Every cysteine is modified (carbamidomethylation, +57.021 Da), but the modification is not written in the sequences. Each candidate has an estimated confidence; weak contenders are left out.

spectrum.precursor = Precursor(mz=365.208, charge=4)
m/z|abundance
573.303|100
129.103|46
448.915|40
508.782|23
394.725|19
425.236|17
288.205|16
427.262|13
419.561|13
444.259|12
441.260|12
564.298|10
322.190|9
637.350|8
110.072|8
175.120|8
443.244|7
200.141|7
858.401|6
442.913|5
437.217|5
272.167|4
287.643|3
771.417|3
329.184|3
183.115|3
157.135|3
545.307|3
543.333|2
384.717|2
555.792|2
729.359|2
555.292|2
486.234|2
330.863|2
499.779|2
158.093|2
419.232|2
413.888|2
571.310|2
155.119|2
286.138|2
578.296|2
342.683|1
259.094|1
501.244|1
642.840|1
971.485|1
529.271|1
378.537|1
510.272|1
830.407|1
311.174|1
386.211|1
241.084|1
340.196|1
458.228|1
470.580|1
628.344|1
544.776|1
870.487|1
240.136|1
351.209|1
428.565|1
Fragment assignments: a2 (157.135) | y1-17 (158.093) | y1 (175.120) | internal-AK (200.141) | internal-EE-18 (241.084) | internal-EE (259.094) | y2 (288.205) | internal-AKE-18 (311.174) | internal-AKE (329.184) | y5^2+ (351.209) | y6-17^2+ (386.211) | y6^2+ (394.725) | y10^3+ (425.236) | y7^2+ (444.259) | y11^3+ (448.915) | internal-AKEE (458.228) | y8-18^2+ (499.779) | internal-SRQE (501.244) | y8^2+ (508.782) | y4 (545.307) | y9-18^2+ (564.298) | b5 (571.310) | y9^2+ (573.303) | y10-18^2+ (628.344) | y10^2+ (637.350) | y6-17 (771.417) | y7-17 (870.487)
Hits:
* LAKEEVSRQELR (99%)
Calculated mass: 1456.7998 Da | Cleavages seen: 10 of 11 | Organism: Homo sapiens | Neutral mass: 1456.803 Da | Order not fixed by the main ion series: Q9-E10

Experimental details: Sample organism: Homo sapiens. For digestion, trypsin was used. Note that fragmentation was by HCD.